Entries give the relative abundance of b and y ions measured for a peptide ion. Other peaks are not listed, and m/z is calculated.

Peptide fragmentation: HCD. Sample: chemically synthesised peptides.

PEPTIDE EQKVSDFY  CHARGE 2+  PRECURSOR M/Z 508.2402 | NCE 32
182.081; 100.0 (y1)
258.108; 4.0 (b2)
329.150; 17.0 (y2)
386.203; 2.0 (b3)
485.272; 6.0 (b4)
572.304; 3.0 (b5)
630.277; 3.0 (y5)
687.331; 10.0 (b6)
758.372; 12.0 (y6)
834.399; 4.0 (b7)

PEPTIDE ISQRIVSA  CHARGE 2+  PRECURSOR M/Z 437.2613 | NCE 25
177.087; 67.0 (y2)
201.123; 18.0 (b2)
243.145; 1.0 (b4++)
276.155; 5.0 (y3)
299.687; 9.0 (b5++)
337.203; 2.0 (y6++)
349.221; 10.0 (b6++)
380.719; 4.0 (y7++)
392.737; 11.0 (b7++)
485.283; 7.0 (b4)
545.341; 8.0 (y5)
598.367; 25.0 (b5)
673.399; 46.0 (y6)
697.436; 86.0 (b6)
760.431; 100.0 (y7)
784.468; 9.0 (b7)

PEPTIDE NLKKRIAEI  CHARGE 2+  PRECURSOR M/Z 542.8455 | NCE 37
132.102; 10.0 (y1)
228.134; 9.0 (b2)
320.716; 3.0 (b5++)
412.777; 4.0 (b7++)
429.282; 26.0 (y7++)
477.298; 13.0 (b8++)
485.824; 15.0 (y8++)
601.367; 23.0 (y5)
640.425; 5.0 (b5)
729.462; 87.0 (y6)
824.547; 5.0 (b7)
857.557; 100.0 (y7)
953.589; 6.0 (b8)
970.641; 6.0 (y8)